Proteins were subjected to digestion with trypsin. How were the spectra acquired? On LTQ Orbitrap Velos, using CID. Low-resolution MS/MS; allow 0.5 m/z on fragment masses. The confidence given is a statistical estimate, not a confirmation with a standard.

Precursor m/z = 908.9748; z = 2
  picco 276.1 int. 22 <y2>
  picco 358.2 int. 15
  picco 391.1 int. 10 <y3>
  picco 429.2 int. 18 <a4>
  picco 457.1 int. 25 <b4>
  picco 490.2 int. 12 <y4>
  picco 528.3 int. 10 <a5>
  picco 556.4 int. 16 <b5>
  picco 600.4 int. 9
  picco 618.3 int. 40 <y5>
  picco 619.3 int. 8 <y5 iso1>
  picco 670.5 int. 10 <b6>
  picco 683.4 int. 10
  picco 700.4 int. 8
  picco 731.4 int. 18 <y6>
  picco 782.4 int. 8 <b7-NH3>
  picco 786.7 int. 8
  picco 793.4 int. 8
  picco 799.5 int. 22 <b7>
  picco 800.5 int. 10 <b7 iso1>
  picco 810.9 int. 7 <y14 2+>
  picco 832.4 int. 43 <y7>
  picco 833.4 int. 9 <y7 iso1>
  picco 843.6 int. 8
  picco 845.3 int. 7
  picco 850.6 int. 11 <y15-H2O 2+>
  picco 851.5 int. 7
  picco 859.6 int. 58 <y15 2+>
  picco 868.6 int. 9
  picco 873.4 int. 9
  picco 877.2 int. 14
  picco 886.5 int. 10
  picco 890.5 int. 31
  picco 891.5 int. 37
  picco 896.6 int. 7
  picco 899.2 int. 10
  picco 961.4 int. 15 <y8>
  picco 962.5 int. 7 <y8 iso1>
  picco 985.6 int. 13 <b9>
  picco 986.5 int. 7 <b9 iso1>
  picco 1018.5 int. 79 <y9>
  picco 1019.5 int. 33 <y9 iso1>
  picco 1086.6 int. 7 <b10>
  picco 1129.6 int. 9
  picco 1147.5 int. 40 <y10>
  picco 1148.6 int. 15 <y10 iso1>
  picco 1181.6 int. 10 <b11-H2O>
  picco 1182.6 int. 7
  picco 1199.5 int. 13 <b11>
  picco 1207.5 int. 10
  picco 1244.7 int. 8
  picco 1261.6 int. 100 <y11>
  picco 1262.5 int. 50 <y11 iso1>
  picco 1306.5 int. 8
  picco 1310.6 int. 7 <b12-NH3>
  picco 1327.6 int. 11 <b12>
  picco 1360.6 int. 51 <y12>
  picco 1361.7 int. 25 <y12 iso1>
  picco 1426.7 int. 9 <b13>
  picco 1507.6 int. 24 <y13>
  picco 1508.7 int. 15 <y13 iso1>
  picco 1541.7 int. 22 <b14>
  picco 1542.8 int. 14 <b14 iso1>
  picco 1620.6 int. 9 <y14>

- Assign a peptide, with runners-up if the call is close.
  VPLFVNEGETIQVDTR, 99%